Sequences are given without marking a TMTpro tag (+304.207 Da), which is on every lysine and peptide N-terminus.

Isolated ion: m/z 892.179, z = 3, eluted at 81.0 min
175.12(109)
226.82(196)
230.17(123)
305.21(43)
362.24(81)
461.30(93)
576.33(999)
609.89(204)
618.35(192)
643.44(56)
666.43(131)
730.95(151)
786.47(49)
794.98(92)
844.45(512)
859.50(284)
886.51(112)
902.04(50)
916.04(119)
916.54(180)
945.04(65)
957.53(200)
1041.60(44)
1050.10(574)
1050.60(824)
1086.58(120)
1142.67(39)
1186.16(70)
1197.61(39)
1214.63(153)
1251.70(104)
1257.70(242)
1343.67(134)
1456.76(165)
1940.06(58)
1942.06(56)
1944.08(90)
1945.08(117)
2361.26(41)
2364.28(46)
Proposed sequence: GVDPLKLEQELPESGVSLR, secure, 99%
Modifications: only the fixed ones | Share of listed intensity explained: 82% | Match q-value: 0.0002 | Precursor neutral mass: 2673.515 Da | Residues whose order the peaks leave open: P4-L5, P12-E13, S14-L18
Peak labels: y1 at 175.12; y6 at 618.35; y8 at 844.45; y9 at 957.53; y10 at 1086.58; y11 at 1214.63; y12 at 1343.67; y13 at 1456.76; y14²⁺ at 945.04; y16²⁺ at 1050.10; b1 at 362.24; b2 at 461.30; b3 at 576.33; b5 at 786.47; b6²⁺ at 609.89; b7²⁺ at 666.43; b8²⁺ at 730.95; b9²⁺ at 794.98; b10²⁺ at 859.50; b11²⁺ at 916.04; y11-NH3 at 1197.61; prec-NH3³⁺ at 886.51; internal PLK at 643.44; whole tag at 305.21; b11²⁺ 13C at 916.54; y16²⁺ 13C at 1050.60

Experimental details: Proteolytic enzyme: trypsin. Instrument | Orbitrap Fusion Lumos.